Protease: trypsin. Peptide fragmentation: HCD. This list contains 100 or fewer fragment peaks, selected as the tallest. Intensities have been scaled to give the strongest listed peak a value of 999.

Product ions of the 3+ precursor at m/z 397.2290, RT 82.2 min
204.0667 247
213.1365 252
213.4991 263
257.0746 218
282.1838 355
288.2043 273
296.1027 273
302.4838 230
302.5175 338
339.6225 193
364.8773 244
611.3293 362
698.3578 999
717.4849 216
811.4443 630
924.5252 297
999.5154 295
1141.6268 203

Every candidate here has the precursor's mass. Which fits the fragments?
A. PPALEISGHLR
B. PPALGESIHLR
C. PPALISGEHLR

C fits best.

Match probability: 99%
Identified fragments:
| m/z | ion |
|---|---|
| 698.36 | y6 |
| 811.44 | y7 |
| 611.33 | y5 |
| 282.18 | PAL internal |
| 924.53 | y8 |
| 288.20 | y2 |
| 213.14 | y3^2 |
| 364.88 | y10^3 |